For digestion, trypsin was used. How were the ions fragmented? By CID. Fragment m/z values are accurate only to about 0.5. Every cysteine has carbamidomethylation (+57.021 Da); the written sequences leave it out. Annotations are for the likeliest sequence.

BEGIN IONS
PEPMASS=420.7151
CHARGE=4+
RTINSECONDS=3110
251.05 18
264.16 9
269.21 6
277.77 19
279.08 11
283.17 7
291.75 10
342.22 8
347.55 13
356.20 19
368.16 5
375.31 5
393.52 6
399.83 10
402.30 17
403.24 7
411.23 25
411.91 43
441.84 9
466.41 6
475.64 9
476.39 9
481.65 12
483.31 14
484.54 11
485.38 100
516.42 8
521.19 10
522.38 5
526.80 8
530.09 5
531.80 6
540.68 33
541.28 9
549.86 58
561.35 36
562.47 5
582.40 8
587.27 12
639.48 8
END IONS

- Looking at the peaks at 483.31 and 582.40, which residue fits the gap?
  The spacing of 99.09 matches valine (V), whose residue mass is 99.07.

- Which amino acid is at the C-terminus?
  K, lysine.

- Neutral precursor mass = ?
  Result 1678.831 Da; calc: (m/z − 1.00728) × 4.

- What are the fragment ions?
    368.16 y6++
  441.84 y7++
  485.38 y8++
  549.86 y9++
  483.31 b4
  582.40 b5
  291.75 b5++
  356.20 b6++
  399.83 b7++
  587.27 b10++
  375.31 y3-H2O

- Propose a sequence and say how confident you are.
  1. TK[Label:13C(6)15N(2)]MNVESFNLDHTK[Label:13C(6)15N(2)]: 99%

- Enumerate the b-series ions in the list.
  b4, b5, b6, b7 and b10.